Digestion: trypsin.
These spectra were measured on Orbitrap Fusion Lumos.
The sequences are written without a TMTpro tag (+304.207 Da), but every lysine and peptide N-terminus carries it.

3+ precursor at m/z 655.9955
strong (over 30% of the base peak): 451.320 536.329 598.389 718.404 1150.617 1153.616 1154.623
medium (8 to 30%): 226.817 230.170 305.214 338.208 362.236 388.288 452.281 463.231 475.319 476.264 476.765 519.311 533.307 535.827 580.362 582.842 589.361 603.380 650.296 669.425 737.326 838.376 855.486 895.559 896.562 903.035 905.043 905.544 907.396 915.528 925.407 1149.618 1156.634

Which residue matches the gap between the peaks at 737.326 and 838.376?
The difference is 101.050, which corresponds to threonine (T), residue mass 101.048.

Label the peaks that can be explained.
451.320 y1 | 598.389 y2 | 907.396 b6-H2O | 669.425 y3 | 925.407 b6 | 855.486 y5 | 650.296 b3 | 305.214 tag ion | 838.376 b5 | 737.326 b4

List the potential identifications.
1) DDDSTSWGEAFK, 99%

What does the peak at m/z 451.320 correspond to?
Peak at m/z 451.320, assigned y1: the last residue (K), charge 1+.

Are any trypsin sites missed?
No, none.

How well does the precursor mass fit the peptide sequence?
The m/z should be 655.9944 in theory, so the error is +1.7 ppm.